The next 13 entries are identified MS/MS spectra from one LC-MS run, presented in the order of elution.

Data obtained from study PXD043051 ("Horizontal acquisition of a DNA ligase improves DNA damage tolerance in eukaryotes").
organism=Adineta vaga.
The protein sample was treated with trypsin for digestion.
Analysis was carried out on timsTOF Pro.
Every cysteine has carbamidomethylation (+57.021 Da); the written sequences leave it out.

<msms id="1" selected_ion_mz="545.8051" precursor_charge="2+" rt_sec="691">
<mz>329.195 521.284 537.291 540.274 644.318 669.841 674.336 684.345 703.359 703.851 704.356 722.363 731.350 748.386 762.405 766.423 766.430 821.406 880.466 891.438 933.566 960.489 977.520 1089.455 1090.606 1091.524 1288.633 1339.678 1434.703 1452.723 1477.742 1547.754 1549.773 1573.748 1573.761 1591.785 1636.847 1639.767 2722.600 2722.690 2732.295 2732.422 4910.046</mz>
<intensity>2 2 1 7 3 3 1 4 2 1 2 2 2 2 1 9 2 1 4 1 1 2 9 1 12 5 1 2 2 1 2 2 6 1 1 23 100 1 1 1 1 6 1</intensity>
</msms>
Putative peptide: IPNPKPDGPR (prob. 90%)
PTMs: none; Molecular formula: C48H79N15O14; Error: +2.3 ppm; Protein match: Vesicle-fusing ATPase (IZO911_LOCUS32694, A0A815ITL5)
Peak annotations: 329.195 is y3, 537.291 is parent-NH3++, 766.423 is y7, 880.466 is y8, 960.489 is y9-NH3, 977.520 is y9, 1090.606 is parent

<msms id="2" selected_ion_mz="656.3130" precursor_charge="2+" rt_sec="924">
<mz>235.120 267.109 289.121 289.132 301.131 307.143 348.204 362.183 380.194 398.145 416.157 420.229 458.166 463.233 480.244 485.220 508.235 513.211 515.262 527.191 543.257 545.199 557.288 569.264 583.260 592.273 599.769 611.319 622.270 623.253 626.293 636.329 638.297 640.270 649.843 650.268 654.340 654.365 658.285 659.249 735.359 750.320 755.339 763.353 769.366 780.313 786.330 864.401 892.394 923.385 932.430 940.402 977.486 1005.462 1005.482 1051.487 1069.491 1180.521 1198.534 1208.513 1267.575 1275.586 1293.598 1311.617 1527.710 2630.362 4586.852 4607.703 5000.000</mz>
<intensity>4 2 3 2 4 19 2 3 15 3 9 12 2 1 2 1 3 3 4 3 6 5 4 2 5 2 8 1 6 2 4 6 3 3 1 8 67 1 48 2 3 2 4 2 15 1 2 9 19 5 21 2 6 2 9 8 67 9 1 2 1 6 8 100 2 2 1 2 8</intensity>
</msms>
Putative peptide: LEHYDPHICK (prob. 99%)
PTMs: only the fixed ones; Molecular formula: C58H86N16O17S; Error: +2.8 ppm; Protein match: Uncharacterized protein (BJG266_LOCUS33767, A0A814YG73)
Peak annotations: 235.120 is PH internal, 267.109 is EH internal, 289.132 is y2-H2O, 301.131 is HY internal, 307.143 is y2, 348.204 is PHI internal, 362.183 is b3-H2O, 380.194 is b3, 416.157 is HYD internal, 420.229 is y3, 463.233 is DPHI internal, 508.235 is PHIC internal, 513.211 is HYDP internal, 515.262 is a4, 543.257 is b4, 545.199 is EHYD internal, 557.288 is y4, 583.260 is b9++, 599.769 is y9++, 640.270 is b5-H2O, 654.340 is y5, 658.285 is b5, 755.339 is b6, 769.366 is y6, 864.401 is a7, 892.394 is b7, 932.430 is y7, 977.486 is a8, 1005.482 is b8, 1051.487 is y8-H2O, 1069.491 is y8, 1180.521 is y9-H2O, 1198.534 is y9, 1311.617 is parent

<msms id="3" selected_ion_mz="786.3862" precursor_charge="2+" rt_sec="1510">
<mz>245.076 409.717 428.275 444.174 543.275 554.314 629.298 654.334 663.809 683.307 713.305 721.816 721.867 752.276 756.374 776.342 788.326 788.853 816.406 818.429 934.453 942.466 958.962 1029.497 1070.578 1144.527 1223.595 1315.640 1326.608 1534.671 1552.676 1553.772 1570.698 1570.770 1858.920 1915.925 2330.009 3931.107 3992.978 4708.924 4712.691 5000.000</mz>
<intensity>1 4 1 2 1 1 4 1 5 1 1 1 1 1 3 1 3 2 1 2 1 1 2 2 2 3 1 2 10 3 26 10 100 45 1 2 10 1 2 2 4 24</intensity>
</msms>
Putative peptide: EKGLDSSVSDEIHR (prob. 90%)
PTMs: none; Molecular formula: C64H106N20O26; Error: -0.6 ppm
Peak annotations: 543.275 is b5, 554.314 is y4, 629.298 is y11++, 721.867 is y13++, 756.374 is y6, 816.406 is b8, 942.466 is y8, 1029.497 is y9, 1144.527 is y10

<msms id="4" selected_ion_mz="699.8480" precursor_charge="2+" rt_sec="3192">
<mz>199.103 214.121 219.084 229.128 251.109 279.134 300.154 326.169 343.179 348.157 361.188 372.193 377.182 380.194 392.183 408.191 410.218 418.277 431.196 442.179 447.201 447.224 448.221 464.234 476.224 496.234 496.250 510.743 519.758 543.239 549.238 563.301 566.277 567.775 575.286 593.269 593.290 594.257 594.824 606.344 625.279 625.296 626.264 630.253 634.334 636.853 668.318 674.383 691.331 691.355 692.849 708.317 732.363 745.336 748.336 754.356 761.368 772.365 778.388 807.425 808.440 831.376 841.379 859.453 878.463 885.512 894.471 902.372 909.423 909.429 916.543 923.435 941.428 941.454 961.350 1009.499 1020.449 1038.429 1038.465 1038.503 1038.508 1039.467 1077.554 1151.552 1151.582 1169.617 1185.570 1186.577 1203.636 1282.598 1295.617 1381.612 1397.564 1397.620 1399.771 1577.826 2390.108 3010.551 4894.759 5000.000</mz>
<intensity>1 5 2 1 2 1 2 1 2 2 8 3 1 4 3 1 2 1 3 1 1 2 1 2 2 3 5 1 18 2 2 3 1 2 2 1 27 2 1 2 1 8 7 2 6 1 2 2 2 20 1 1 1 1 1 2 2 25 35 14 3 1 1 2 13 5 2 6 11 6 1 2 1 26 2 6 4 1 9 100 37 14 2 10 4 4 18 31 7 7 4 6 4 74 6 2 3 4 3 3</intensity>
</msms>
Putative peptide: NVFPYSGAVMSAR (prob. 99%)
PTMs: none; Molecular formula: C62H95N17O18S; Error: +3.8 ppm
Peak annotations: 214.121 is b2, 229.128 is y2-NH3, 343.179 is b3-H2O, 348.157 is PYS internal, 361.188 is b3, 408.191 is FPY internal, 447.201 is y4-NH3, 464.234 is y4, 510.743 is y10-H2O++, 519.758 is y10++, 563.301 is y5, 575.286 is PYSGAV internal, 593.290 is y11++, 634.334 is y6, 691.331 is parent-NH3++, 691.355 is y7, 748.336 is b7-NH3, 761.368 is y8-NH3, 778.388 is y8, 923.435 is y9-H2O, 941.454 is y9, 1038.503 is y10, 1185.570 is y11

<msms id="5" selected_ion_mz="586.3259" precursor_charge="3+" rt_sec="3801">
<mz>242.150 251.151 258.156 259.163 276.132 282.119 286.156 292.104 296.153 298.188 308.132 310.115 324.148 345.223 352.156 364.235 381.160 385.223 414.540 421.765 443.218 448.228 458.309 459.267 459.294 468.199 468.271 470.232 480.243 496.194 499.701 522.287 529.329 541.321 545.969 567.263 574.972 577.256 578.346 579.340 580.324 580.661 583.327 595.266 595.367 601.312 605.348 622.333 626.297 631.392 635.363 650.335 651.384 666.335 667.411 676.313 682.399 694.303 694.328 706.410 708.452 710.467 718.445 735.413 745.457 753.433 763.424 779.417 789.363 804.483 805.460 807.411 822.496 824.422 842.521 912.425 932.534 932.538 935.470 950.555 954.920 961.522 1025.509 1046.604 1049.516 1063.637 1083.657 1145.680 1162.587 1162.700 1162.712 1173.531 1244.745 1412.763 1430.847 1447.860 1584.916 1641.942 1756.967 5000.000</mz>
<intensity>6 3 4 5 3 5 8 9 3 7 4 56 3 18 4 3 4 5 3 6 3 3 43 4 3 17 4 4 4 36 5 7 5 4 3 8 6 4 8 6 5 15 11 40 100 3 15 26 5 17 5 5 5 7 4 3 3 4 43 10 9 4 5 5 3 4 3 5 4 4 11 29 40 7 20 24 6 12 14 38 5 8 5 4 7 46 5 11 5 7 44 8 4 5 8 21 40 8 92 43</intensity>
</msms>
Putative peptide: DGHWVVLQNIHLVAR (prob. 99%)
PTMs: none; Molecular formula: C80H125N25O20; Error: +1.5 ppm
Peak annotations: 242.150 is LQ internal, 251.151 is IH internal, 282.119 is a3, 286.156 is WV internal, 292.104 is b3-H2O, 296.153 is HW-CO internal, 298.188 is y5++, 310.115 is b3, 324.148 is HW internal, 345.223 is y3, 364.235 is IHL internal, 385.223 is WVV internal, 458.309 is y4, 468.199 is a4, 496.194 is b4, 577.256 is b5-H2O, 578.346 is y5-NH3, 580.324 is parent-H2O+++, 595.266 is b5, 595.367 is y5, 631.392 is y11++, 650.335 is b11++, 666.335 is a6, 694.328 is b6, 708.452 is y6, 779.417 is a7, 805.460 is y7-NH3, 807.411 is b7, 822.496 is y7, 935.470 is b8, 950.555 is y8, 1046.604 is y9-NH3, 1049.516 is b9, 1063.637 is y9, 1145.680 is y10-NH3, 1162.700 is y10, 1244.745 is y11-NH3, 1447.860 is y12, 1584.916 is y13, 1641.942 is y14, 1756.967 is parent

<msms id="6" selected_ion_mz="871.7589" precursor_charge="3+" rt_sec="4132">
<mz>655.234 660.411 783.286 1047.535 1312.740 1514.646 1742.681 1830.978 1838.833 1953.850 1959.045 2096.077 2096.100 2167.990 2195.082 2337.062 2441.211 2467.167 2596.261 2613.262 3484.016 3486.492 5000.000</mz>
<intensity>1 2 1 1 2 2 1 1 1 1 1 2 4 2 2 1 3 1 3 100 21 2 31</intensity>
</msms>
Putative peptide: GDESEHQFEIEGRPQVDITWLK (prob. 90%)
PTMs: none; Molecular formula: C115H173N31O39; Error: +1.6 ppm
Peak annotations: 655.234 is b6, 660.411 is y5, 783.286 is b7, 1312.740 is y11, 1514.646 is b13, 1830.978 is y15, 1838.833 is b16, 1953.850 is b17, 1959.045 is y16, 2096.100 is y17, 2167.990 is b19, 2337.062 is b20-NH3, 2441.211 is y20, 2467.167 is b21, 2613.262 is parent

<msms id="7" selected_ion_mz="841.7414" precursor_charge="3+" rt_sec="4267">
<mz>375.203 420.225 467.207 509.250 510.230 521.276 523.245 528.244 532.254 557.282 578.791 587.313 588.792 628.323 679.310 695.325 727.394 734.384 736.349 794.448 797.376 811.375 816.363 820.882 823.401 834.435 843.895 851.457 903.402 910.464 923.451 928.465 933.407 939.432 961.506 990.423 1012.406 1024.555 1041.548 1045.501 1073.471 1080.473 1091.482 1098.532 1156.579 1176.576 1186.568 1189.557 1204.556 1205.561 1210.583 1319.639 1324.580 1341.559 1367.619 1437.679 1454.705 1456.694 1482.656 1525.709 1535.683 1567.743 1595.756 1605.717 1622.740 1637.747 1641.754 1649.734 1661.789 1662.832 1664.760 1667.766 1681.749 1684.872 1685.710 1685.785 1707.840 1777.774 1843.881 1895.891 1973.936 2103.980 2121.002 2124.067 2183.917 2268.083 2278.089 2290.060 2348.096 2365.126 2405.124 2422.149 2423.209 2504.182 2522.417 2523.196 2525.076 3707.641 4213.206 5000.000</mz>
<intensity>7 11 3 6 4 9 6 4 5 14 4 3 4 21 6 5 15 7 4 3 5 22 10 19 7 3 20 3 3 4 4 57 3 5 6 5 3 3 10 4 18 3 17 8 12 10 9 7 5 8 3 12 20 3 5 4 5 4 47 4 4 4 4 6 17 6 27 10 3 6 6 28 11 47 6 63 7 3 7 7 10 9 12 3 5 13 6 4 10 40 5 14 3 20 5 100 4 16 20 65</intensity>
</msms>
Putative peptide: TGPFFEHSSTLYDISNVAHWSK (prob. 99%)
PTMs: none; Molecular formula: C116H163N29O35; Error: +6.2 ppm
Peak annotations: 420.225 is y3, 521.276 is y9++, 532.254 is b5-H2O, 557.282 is y4, 578.791 is y10++, 628.323 is y5, 679.310 is b6, 727.394 is y6, 816.363 is b7, 903.402 is b8, 910.464 is y8-H2O, 928.465 is y8, 939.432 is b17-H2O++, 990.423 is b9, 1041.548 is y9, 1073.471 is b10-H2O, 1091.482 is b10, 1156.579 is y10, 1176.576 is a11, 1186.568 is b11-H2O, 1204.556 is b11, 1319.639 is y11, 1367.619 is b12, 1482.656 is b13, 1567.743 is a14, 1595.756 is b14, 1664.760 is b15-H2O, 1707.840 is y15, 1895.891 is b17, 1973.936 is y17, 2103.980 is b19, 2121.002 is y18, 2268.083 is y19, 2290.060 is b20, 2348.096 is y20-NH3, 2365.126 is y20, 2405.124 is y21-NH3, 2422.149 is y21, 2523.196 is parent

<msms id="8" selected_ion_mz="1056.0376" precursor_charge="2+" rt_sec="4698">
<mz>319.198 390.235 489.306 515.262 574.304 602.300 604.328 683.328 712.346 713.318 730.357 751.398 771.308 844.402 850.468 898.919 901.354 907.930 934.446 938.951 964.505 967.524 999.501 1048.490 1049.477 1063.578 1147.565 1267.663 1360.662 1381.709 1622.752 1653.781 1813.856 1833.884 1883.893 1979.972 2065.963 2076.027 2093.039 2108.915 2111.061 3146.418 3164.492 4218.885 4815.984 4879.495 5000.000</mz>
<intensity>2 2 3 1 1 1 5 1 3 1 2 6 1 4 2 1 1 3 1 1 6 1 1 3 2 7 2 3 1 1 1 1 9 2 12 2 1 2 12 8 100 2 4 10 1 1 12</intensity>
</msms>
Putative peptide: LLACGSQNGFVNIFDVATGK (prob. 90%)
PTMs: only the fixed ones; Molecular formula: C93H147N25O29S; Error: +4.2 ppm
Peak annotations: 515.262 is b5, 574.304 is a6, 602.300 is b6, 712.346 is b7-H2O, 713.318 is b7-NH3, 730.357 is b7, 844.402 is b8, 850.468 is y8, 898.919 is y17-NH3++, 934.446 is y18-NH3++, 964.505 is y9, 999.501 is y19++, 1048.490 is b10, 1063.578 is y10, 1147.565 is b11, 1267.663 is y12, 1381.709 is y13, 1813.856 is y17, 1979.972 is y19-H2O, 2111.061 is parent

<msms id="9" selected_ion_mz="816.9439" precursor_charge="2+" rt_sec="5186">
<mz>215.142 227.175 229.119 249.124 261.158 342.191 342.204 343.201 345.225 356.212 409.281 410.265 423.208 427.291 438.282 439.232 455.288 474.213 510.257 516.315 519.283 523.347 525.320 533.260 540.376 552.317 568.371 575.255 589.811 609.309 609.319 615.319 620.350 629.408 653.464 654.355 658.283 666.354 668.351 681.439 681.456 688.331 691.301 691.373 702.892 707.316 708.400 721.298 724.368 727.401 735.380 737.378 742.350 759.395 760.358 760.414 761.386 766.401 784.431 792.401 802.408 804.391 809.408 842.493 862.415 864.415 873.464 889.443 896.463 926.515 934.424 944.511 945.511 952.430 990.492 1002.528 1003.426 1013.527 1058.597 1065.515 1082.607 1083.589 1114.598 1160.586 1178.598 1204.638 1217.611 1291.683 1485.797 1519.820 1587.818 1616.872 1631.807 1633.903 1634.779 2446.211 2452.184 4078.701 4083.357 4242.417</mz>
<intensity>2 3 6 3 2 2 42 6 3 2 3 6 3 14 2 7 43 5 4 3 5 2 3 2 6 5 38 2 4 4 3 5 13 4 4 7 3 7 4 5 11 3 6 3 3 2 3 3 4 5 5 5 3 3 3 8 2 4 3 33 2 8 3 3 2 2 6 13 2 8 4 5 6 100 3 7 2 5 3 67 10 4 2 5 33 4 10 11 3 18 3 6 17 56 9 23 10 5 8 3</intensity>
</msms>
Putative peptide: IDLLLICGDFQAVR (prob. 99%)
PTMs: only the fixed ones; Molecular formula: C73H121N19O21S; Error: +1.7 ppm
Peak annotations: 227.175 is LL internal, 229.119 is b2, 342.204 is b3, 345.225 is y3, 427.291 is a4, 455.288 is b4, 533.260 is y9++, 540.376 is a5, 568.371 is b5, 589.811 is y10++, 620.350 is y5, 653.464 is a6, 681.456 is b6, 702.892 is y12++, 735.380 is y6, 792.401 is y7, 934.424 is y8-H2O, 952.430 is y8, 1013.527 is b9, 1065.515 is y9, 1178.598 is y10, 1291.683 is y11
Another precursor seems to contribute: LPNNLGVFLGLTGYR, 2+, precursor 817.46. Ions: 439.232 is b4, 552.317 is b5, 666.354 is y6, 708.400 is b7, 926.515 is y8, 1082.607 is y10

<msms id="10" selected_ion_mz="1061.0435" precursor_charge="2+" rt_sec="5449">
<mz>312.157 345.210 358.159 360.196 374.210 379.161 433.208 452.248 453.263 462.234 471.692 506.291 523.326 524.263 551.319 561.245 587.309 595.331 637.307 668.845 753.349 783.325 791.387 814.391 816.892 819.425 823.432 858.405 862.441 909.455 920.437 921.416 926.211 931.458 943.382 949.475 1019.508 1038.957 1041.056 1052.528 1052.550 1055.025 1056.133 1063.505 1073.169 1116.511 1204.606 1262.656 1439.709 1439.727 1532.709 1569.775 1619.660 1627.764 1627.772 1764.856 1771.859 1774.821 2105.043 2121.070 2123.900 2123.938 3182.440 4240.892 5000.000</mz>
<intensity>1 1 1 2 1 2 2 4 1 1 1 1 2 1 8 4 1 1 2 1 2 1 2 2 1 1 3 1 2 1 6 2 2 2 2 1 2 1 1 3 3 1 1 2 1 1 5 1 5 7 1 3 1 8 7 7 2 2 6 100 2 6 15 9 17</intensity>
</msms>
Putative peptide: (-17.03)-QLLNVMPEYNILDKYER (prob. 90%)
PTMs: cyclisation to pyroglutamate on the N-terminus; Molecular formula: C96H149N23O29S; Error: +5.3 ppm
Peak annotations: 452.248 is b4, 523.326 is a5, 551.319 is b5, 595.331 is y4, 819.425 is b14-NH3++, 823.432 is y6, 909.455 is b15++, 1052.528 is parent-NH3++, 1439.709 is y11, 2121.070 is parent

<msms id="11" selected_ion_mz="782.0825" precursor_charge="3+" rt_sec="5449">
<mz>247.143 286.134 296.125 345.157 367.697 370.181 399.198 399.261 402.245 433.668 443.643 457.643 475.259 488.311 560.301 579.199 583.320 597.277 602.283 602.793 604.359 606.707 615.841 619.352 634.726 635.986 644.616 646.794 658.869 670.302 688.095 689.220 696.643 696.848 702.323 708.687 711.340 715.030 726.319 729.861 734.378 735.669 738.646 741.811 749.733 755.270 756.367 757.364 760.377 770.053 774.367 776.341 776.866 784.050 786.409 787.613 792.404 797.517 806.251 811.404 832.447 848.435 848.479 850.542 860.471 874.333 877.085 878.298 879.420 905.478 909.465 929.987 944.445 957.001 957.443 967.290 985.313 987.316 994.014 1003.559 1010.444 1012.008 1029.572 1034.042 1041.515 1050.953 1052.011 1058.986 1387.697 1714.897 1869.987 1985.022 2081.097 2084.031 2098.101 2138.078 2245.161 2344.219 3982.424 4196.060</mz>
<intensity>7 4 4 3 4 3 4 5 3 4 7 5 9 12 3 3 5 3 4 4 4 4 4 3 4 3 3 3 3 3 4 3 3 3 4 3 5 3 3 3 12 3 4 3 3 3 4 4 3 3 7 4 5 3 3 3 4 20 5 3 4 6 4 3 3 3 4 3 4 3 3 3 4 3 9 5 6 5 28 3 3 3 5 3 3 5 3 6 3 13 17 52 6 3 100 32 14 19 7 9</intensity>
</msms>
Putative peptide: VFLDGVFNHSSLACPLVLIDK (prob. 90%)
PTMs: only the fixed ones; Molecular formula: C108H170N26O30S; Error: -1.7 ppm
Peak annotations: 247.143 is b2, 345.157 is LAC internal, 399.261 is y7++, 475.259 is b4, 488.311 is y4, 602.283 is b11++, 774.367 is b14++, 797.517 is y7, 848.435 is y15-H2O++, 1387.697 is b13, 1869.987 is y17, 1985.022 is y18, 2081.097 is y19-NH3, 2098.101 is y19, 2245.161 is y20

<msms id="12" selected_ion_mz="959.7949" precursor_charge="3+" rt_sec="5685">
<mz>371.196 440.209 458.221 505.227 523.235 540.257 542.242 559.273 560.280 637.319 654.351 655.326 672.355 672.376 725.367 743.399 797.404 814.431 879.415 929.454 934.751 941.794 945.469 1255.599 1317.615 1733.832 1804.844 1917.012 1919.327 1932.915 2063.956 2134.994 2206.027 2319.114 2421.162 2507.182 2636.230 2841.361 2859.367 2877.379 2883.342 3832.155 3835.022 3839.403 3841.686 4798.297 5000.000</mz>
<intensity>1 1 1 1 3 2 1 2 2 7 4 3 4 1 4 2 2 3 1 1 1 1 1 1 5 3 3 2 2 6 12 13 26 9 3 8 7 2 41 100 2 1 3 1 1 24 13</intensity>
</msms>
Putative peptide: QLESTIAAMQADLDEAVSELKNSEER (prob. 90%)
PTMs: none; Molecular formula: C118H197N33O48S; Error: -2.8 ppm
Peak annotations: 371.196 is b3, 440.209 is b4-H2O, 458.221 is b4, 542.242 is b5-NH3, 559.273 is b5, 654.351 is b6-H2O, 655.326 is b6-NH3, 672.355 is b6, 743.399 is b7, 797.404 is b8-NH3, 814.431 is b8, 879.415 is y24+++, 945.469 is b9, 1733.832 is y15, 1804.844 is y16, 1932.915 is y17, 2063.956 is y18, 2134.994 is y19, 2206.027 is y20, 2319.114 is y21, 2507.182 is y23, 2636.230 is y24, 2877.379 is parent

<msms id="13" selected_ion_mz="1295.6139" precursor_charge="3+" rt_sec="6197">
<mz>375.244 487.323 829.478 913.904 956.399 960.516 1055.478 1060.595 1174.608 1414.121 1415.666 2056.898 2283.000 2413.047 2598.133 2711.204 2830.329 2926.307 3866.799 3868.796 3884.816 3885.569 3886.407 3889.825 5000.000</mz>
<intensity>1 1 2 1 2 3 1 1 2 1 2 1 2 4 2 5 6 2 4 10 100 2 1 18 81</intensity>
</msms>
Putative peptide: YFWDLCAVGDANKDGNIDLDEWLDVMNDIIGGLK (prob. 90%)
PTMs: only the fixed ones; Molecular formula: C173H258N42O56S2; Error: +3.2 ppm
Peak annotations: 487.323 is y5, 829.478 is y8, 913.904 is b16++, 956.399 is b7, 960.516 is y9, 1055.478 is b8, 1174.608 is y11, 1415.666 is y26++, 2283.000 is b20, 2598.133 is b22, 2711.204 is b23, 2830.329 is y26, 3884.816 is parent